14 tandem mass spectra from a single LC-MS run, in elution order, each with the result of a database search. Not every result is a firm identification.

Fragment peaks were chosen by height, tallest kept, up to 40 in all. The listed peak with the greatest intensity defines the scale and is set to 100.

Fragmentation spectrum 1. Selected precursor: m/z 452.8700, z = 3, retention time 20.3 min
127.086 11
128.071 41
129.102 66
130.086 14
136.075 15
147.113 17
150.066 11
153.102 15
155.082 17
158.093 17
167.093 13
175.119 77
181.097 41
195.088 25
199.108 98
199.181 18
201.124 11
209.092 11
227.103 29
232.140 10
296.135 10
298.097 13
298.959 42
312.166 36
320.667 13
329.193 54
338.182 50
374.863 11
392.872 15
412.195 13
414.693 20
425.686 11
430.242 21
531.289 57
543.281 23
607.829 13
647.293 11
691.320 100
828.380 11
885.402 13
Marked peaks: 175.119 y1 +R | 232.140 y2 +G | 329.193 y3 +P | 430.242 y4 +T | 531.289 y5 +T | 691.320 y6 +C[Carbamidomethyl] | 828.380 y7 +H | 414.693 y7++ | 885.402 y8 +G | 227.103 b2 +[Delta:H(2)C(2)]-EA | 158.093 y1-NH3 | 312.166 y3-NH3 | 209.092 b2-H2O | 128.071 a1 | 199.108 a2 | 127.086 internal PG-CO | 155.082 internal PG | 167.093 internal GH-CO | 195.088 internal GH | 296.135 internal TGH | 298.097 internal HC[Carbamidomethyl]
Possible sequences:
#1 [Delta:H(2)C(2)]-EAGSTGHC[Carbamidomethyl]TTPGR - 85%
#2 something unlisted - 15%
Theoretical neutral mass: 1355.5888 Da
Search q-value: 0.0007

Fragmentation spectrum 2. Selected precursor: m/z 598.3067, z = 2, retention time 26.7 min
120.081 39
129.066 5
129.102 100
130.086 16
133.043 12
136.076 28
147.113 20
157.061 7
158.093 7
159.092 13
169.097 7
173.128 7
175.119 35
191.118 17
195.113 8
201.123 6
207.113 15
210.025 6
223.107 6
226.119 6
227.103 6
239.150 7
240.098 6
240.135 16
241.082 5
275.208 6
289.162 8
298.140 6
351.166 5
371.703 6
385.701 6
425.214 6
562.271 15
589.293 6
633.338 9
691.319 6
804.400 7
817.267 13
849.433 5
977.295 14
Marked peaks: 175.119 y1 +R | 425.214 y3 +SY | 562.271 y4 +H | 691.319 y5 +E | 804.400 y6 +L | 633.338 b5 | 385.701 b6++ +H | 158.093 y1-NH3 | 207.113 a2 | 589.293 p-NH3++ | 136.076 immonium Y
Possible sequences:
#1 AYRLEHSYR picked at isotope +1 - 99%
Theoretical neutral mass: 1193.5942 Da
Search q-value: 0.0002

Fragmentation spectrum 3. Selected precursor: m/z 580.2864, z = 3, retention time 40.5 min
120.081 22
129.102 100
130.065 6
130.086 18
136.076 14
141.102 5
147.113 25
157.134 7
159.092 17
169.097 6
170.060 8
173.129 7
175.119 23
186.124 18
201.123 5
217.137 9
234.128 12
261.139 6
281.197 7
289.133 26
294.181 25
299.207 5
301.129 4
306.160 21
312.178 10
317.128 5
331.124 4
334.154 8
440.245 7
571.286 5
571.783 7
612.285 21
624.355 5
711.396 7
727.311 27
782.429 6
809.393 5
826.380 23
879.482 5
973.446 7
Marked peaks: 147.113 y1 +K | 294.181 y2 +F | 186.124 b2 +GK | 299.207 b3 +L | 129.102 y1-H2O | 130.086 y1-NH3 | 169.097 b2-NH3 | 281.197 b3-H2O | 141.102 b3-H2O++ | 306.160 b6-H2O++ | 331.124 internal SQD | 120.081 immonium F | 136.076 immonium Y
Possible sequences:
#1 GKLSQDYHTEAVDFK picked at isotope +1 - 90%
Theoretical neutral mass: 1736.8370 Da
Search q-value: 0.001

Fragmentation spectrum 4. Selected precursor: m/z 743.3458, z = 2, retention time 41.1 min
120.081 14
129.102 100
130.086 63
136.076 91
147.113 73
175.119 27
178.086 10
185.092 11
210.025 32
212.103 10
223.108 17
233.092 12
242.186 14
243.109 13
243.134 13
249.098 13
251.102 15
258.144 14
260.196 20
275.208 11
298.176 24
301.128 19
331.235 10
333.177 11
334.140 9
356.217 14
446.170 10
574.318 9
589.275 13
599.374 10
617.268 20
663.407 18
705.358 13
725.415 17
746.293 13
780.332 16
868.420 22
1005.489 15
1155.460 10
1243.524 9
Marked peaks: 147.113 y1 +K | 260.196 y2 +L | 331.235 y3 +A | 574.318 y5 +EN | 705.358 y6 +M | 868.420 y7 +Y | 1005.489 y8 +H | 251.102 b2 +YS | 617.268 b5 +TQH | 780.332 b6 +Y | 129.102 y1-H2O | 130.086 y1-NH3 | 242.186 y2-H2O | 233.092 b2-H2O | 334.140 b3-H2O | 223.108 a2 | 589.275 a5 | 301.128 internal HY | 446.170 internal MENA | 136.076 immonium Y
Possible sequences:
#1 YSTQHYMENALK picked at isotope +1 - 99%
Theoretical neutral mass: 1483.6766 Da
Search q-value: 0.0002

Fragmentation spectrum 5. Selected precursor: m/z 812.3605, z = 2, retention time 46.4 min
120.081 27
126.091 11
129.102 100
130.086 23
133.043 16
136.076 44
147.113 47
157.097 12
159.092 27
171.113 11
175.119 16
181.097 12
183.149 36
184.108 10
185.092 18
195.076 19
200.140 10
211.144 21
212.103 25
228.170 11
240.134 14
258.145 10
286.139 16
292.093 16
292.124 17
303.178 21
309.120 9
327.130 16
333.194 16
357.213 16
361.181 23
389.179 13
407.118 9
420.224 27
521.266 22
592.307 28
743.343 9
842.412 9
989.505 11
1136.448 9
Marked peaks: 147.113 y1 +K | 333.194 y2 +W | 420.224 y3 +S | 521.266 y4 +T | 592.307 y5 +A | 212.103 b2 +NP | 129.102 y1-H2O | 130.086 y1-NH3 | 989.505 y9-CH4SO | 195.076 b2-NH3 | 309.120 b3-NH3 | 184.108 a2 | 327.130 internal PND | 159.092 immonium W
Possible sequences:
#1 NPNDESM[Oxidation]NIATSWK picked at isotope +1 - 90%
Theoretical neutral mass: 1621.7042 Da
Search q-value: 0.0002

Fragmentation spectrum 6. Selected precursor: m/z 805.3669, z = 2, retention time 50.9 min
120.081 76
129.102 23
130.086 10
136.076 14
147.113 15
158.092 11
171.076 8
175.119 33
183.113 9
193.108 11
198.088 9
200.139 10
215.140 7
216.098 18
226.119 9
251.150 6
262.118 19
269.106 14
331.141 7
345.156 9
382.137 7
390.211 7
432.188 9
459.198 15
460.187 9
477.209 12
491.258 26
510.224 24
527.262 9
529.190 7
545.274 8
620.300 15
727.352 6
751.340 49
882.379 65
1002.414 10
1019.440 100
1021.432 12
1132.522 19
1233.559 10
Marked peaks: 175.119 y1 +R | 390.211 y4 +SGA | 491.258 y5 +T | 620.300 y6 +E | 751.340 y7 +M | 882.379 y8 +M | 1019.440 y9 +H | 510.224 y9++ | 1132.522 y10 +I | 262.118 b3 +GGF | 477.209 b5 +NT | 727.352 b7 +IH | 158.092 y1-NH3 | 1002.414 y9-NH3 | 459.198 b5-H2O | 460.187 b5-NH3 | 198.088 internal NT-H2O | 215.140 internal TI | 216.098 internal NT | 251.150 internal IH | 269.106 internal HM | 529.190 internal HMME | 120.081 immonium F
Possible sequences:
#1 GGFNTIHMMETSGAR picked at isotope +1 - 99%
Theoretical neutral mass: 1607.7184 Da
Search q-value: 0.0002

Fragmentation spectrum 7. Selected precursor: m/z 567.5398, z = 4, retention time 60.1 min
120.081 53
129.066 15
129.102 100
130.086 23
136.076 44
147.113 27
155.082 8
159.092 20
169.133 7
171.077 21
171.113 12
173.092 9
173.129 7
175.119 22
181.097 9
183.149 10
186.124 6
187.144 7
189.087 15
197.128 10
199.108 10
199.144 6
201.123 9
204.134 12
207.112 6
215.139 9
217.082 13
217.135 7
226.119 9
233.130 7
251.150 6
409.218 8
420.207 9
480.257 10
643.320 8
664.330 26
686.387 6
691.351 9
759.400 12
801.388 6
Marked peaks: 147.113 y1 +K | 420.207 y4 +GTD | 664.330 y6 +PF | 801.388 y7 +H | 691.351 y12++ | 217.082 b2 +TD | 129.102 y1-H2O | 130.086 y1-NH3 | 173.092 y3-H2O++ | 189.087 a2 | 120.081 immonium F | 159.092 immonium W
Possible sequences:
#1 TDPTIKNNPPSWIHPFGTDK picked at isotope +2 - 90%
Theoretical neutral mass: 2264.1226 Da
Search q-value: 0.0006

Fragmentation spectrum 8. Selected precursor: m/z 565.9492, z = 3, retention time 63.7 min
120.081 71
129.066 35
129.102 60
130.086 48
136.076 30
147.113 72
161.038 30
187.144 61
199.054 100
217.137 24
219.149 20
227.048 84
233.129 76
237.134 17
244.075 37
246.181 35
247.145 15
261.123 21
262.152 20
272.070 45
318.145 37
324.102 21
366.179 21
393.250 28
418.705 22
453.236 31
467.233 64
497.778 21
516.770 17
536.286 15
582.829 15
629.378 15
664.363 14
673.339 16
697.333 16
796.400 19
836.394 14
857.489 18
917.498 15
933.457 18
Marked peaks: 147.113 y1 +K | 246.181 y2 +V | 393.250 y3 +F | 629.378 y5 +HV | 857.489 y7 +EV | 497.778 y8++ +H | 582.829 y10++ +GL | 664.363 y11++ +Y | 272.070 b2 +C[Carbamidomethyl]Q[Ammonia-loss] | 129.102 y1-H2O | 130.086 y1-NH3 | 244.075 a2 | 318.145 internal PYG | 366.179 internal HEV | 697.333 internal PYGLHE | 120.081 immonium F | 136.076 immonium Y
Possible sequences:
#1 C[Carbamidomethyl]Q[Ammonia-loss]PYGLHEVHVFVK - 75%
#2 something unlisted - 25%

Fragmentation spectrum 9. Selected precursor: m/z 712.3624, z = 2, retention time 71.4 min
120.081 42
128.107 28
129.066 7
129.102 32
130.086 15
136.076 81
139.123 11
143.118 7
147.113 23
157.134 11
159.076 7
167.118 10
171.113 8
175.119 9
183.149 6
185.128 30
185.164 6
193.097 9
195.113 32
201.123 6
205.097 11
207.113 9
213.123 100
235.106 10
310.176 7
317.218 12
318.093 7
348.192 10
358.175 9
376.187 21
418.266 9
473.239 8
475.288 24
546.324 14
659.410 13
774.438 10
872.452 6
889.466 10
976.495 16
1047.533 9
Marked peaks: 147.113 y1 +K | 310.176 y2 +Y | 473.239 y3 +Y | 872.452 y8 | 205.097 b2 +FG | 129.102 y1-H2O | 130.086 y1-NH3 | 348.192 internal IYA | 120.081 immonium F | 136.076 immonium Y
Possible sequences:
#1 FGIYAGASALYYK - 75%
#2 something unlisted - 25%

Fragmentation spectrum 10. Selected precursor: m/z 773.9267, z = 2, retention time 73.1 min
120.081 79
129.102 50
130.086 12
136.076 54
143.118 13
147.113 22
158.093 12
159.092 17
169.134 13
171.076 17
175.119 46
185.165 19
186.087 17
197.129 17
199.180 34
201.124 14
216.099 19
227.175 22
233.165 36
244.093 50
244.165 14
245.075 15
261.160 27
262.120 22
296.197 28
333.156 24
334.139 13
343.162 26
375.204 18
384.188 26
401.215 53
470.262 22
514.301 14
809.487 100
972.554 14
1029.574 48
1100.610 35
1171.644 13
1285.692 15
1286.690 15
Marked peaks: 175.119 y1 +R | 401.215 y3 +PE | 514.301 y4 +I | 809.487 y7 +PVV | 972.554 y8 +Y | 1029.574 y9 +G | 1100.610 y10 +A | 1171.644 y11 +A | 1285.692 y12 +N | 261.160 b2 +IF | 375.204 b3 +N | 158.093 y1-NH3 | 384.188 y3-NH3 | 233.165 a2 | 169.134 internal PV-CO | 186.087 internal NA | 197.129 internal PV | 262.120 internal FN | 296.197 internal PVV | 333.156 internal FNA | 120.081 immonium F | 136.076 immonium Y | 1286.690 y12 iso1
Possible sequences:
#1 IFNAAGYPVVIPER picked at isotope +1 - 99%
Theoretical neutral mass: 1544.8351 Da
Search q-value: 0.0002

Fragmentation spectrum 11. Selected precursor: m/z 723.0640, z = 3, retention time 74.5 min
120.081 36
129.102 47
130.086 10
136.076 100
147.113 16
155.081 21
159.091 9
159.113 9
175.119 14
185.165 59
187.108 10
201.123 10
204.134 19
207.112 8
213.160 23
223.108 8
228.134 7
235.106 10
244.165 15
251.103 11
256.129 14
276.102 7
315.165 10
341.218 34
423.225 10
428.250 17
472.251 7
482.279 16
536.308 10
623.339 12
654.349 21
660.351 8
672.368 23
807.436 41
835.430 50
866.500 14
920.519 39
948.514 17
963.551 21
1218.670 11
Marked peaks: 147.113 y1 +K | 244.165 y2 +P | 341.218 y3 +P | 428.250 y4 +S | 866.500 y8 | 963.551 y9 +P | 482.279 y9++ | 1218.670 y12 +PGT | 472.251 b4 | 672.368 b6 +LS | 835.430 b7 +Y | 948.514 b8 +I | 129.102 y1-H2O | 130.086 y1-NH3 | 120.081 b2-NH3++ | 807.436 a7 | 920.519 a8 | 155.081 internal PG | 159.113 internal VS-CO | 187.108 internal VS | 201.123 internal LS | 223.108 internal SY-CO | 251.103 internal SY | 256.129 internal PGT | 423.225 internal PPDL | 536.308 internal PPDLI | 623.339 internal PPDLIS | 136.076 immonium Y
Possible sequences:
#1 RVSELSYIPGTPPDLISPPK picked at isotope +1 - 99%
Theoretical neutral mass: 2165.1732 Da
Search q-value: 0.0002

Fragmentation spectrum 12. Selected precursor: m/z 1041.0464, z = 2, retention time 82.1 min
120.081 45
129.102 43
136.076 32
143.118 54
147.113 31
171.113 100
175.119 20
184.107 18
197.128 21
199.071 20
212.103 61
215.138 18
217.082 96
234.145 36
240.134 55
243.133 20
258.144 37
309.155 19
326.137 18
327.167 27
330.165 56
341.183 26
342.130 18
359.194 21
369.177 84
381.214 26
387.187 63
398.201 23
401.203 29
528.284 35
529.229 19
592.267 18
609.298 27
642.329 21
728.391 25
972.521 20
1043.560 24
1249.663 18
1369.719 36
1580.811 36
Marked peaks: 147.113 y1 +K | 234.145 y2 +S | 381.214 y3 +F | 528.284 y4 +F | 728.391 y6 +SI | 972.521 y8 +ML | 1043.560 y9 +A | 1369.719 y12 +PTQ | 1580.811 y14 +PN | 171.113 b2 +AV | 258.144 b3 +S | 387.187 b4 +E | 129.102 y1-H2O | 240.134 b3-H2O | 369.177 b4-H2O | 143.118 a2 | 359.194 a4 | 184.107 internal PN-CO | 199.071 internal SE-H2O | 212.103 internal PN | 215.138 internal EI-CO | 217.082 internal SE | 243.133 internal EI | 309.155 internal PNP | 327.167 internal PTQ | 330.165 internal SEI | 398.201 internal PTQA | 609.298 internal PNPTQA | 642.329 internal PTQAML | 120.081 immonium F
Possible sequences:
#1 AVSEIPNPTQAMLSIFFSK picked at isotope +1 - 99%
Theoretical neutral mass: 2079.0711 Da
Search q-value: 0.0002

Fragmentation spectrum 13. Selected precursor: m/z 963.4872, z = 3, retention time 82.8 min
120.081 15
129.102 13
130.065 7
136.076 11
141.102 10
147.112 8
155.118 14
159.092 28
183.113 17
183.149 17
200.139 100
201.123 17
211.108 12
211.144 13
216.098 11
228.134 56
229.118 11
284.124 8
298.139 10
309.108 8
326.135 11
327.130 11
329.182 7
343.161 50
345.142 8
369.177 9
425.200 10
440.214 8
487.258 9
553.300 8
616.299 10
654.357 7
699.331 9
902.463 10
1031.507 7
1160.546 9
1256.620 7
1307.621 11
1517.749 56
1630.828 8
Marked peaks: 147.112 y1 +K | 425.200 y3 +YD | 553.300 y4 +K | 654.357 y5 +T | 902.463 y7 +TF | 1031.507 y8 +E | 1160.546 y9 +E | 1307.621 y10 +F | 1517.749 y12 +PI | 1630.828 y13 +L | 228.134 b2 +NI | 343.161 b3 +D | 129.102 y1-H2O | 211.108 b2-NH3 | 326.135 b3-NH3 | 200.139 a2 | 183.113 internal IS-H2O | 183.149 internal LP-CO | 201.123 internal IS | 211.144 internal LP | 216.098 internal NT | 229.118 internal ID | 327.130 internal ENT-H2O | 329.182 internal NTL | 345.142 internal ENT | 487.258 internal PIFE | 616.299 internal PIFEE | 120.081 immonium F | 136.076 immonium Y | 159.092 immonium W
Possible sequences:
#1 NIDISAWENTLLPIFEETFTKYDK picked at isotope +1 - 98%
Theoretical neutral mass: 2886.4327 Da
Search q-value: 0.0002

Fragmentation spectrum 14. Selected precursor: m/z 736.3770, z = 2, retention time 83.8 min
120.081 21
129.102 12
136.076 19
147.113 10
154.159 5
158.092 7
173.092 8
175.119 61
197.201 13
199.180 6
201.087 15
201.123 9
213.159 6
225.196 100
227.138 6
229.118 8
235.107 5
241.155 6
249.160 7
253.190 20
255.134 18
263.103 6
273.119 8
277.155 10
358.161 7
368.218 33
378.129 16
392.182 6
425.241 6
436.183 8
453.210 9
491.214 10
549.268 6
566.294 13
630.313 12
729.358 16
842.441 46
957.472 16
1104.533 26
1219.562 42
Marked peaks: 175.119 y1 +R | 453.210 y3 +YD | 566.294 y4 +L | 729.358 y5 +Y | 842.441 y6 +L | 957.472 y7 +D | 1104.533 y8 +F | 1219.562 y9 +D | 253.190 b2 +[Delta:H(2)C(2)]-IL | 368.218 b3 +D | 630.313 b5 +FD | 158.092 y1-NH3 | 273.119 y2-NH3 | 436.183 y3-NH3 | 549.268 y4-NH3 | 225.196 a2 | 201.123 internal LD-CO | 229.118 internal LD | 235.107 internal DF-CO | 249.160 internal LY-CO | 263.103 internal DF | 277.155 internal LY | 378.129 internal DFD | 392.182 internal DLY | 491.214 internal LDFD | 120.081 immonium F | 136.076 immonium Y
Possible sequences:
#1 [Delta:H(2)C(2)]-ILDFDLYLYDR - 85%
#2 something unlisted - 15%
Theoretical neutral mass: 1470.7395 Da
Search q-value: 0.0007

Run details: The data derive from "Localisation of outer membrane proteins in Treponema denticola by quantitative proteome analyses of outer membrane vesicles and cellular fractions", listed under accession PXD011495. Organism(s): Treponema denticola ATCC 35405. Label-free proteomics of Treponema denticola outer membrane vesicles and cellular fractions to localise outer membrane proteins and lipoproteins. Whole cell samples are compared with other fractions across replicates. Recorded for this sample: strain: ATCC 35405. Protein digestion was performed with trypsin. Tandem mass spectra were obtained on Q Exactive.